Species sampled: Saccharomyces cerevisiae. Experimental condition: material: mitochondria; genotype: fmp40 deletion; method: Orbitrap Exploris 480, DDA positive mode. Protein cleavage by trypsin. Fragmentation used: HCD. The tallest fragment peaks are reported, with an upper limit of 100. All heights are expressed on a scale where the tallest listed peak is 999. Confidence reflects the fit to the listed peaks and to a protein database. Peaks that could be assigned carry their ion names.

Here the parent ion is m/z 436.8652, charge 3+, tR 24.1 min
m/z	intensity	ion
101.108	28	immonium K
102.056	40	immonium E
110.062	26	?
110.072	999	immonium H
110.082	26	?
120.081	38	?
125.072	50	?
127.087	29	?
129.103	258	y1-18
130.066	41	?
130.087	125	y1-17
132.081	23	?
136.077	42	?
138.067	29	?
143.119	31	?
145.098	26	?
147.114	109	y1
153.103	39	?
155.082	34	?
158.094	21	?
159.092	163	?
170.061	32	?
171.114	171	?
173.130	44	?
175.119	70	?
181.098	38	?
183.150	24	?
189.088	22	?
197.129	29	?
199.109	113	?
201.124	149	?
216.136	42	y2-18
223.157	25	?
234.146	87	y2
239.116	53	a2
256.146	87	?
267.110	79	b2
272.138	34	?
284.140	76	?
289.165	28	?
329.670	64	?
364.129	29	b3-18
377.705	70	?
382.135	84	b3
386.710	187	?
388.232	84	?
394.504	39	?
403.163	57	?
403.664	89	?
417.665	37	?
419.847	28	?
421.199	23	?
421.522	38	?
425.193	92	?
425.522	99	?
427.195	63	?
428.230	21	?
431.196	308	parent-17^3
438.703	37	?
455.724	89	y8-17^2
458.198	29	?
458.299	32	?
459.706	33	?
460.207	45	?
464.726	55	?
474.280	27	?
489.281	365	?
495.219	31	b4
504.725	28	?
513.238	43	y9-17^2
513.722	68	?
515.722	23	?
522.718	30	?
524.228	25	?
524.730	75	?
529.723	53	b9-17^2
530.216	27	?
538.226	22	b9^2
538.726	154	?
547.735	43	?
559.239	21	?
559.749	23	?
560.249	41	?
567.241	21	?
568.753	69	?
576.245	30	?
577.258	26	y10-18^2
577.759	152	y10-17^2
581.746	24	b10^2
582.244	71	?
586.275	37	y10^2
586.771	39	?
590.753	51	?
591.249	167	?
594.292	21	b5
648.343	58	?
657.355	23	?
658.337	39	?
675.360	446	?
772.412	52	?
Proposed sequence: HEDLVNSIESK and a potassium ion in place of a proton (+37.956 Da), position not fixed by the fragments
Probability correct: 90%
Observed mass: 1307.574 Da